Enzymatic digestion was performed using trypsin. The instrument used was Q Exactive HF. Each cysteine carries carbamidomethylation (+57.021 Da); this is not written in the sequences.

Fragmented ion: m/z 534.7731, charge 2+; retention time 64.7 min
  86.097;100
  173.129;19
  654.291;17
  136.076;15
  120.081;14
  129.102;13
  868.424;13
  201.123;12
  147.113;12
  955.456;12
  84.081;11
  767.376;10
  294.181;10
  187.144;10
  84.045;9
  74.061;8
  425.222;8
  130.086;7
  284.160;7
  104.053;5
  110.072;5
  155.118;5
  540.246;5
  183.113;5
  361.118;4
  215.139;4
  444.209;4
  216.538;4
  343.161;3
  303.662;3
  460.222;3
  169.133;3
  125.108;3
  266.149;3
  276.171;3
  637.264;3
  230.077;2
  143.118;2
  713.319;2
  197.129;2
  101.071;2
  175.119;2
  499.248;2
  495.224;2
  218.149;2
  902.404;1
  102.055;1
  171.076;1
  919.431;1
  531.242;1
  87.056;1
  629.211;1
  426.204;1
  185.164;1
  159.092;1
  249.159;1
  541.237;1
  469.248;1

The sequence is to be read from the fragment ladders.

The precursor at m/z 534.7731, charge 2+, has a neutral mass of 1067.532 Da.

y fragments, read from the C-terminus, starting with one water and one proton (19.018):
y1 147.113: +128.095 = K
y2 294.181: +147.068 = F
y3 425.222: +131.041 = M
y4 540.246: +115.024 = D
y5 654.291: +114.045 = N
y6 767.376: +113.085 = L/I
y7 868.424: +101.048 = T
y8 955.456: +87.032 = S
Interval from the last y ion to the full peptide (MH+): 113.08 = L/I

This spectrum was matched to LSTLNDMFK, which has a computed mass of 1067.532 Da. The ladders do not distinguish L from I.

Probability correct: 99%
Matched peaks: imm. T = 74.061 | imm. K-NH3 = 84.081 | imm. L/I = 86.097 | imm. N = 87.056 | imm. M = 104.053 | imm. F = 120.081 | y1-H2O = 129.102 | y1-NH3 = 130.086 | y1 = 147.113 | a2 = 173.129 | b2-H2O = 183.113 | int(TL-CO) = 187.144 | int(TL-H2O) = 197.129 | b2 = 201.123 | int(TL) = 215.139 | int(ND) = 230.077 | y2-H2O = 276.171 | b3-H2O = 284.160 | y2 = 294.181 | int(LND) = 343.161 | int(NDM) = 361.118 | y3 = 425.222 | y7-NH3++ = 426.204 | int(TLND) = 444.209 | y4 = 540.246 | y5-NH3 = 637.264 | y5 = 654.291 | y6 = 767.376 | y7 = 868.424 | y8 = 955.456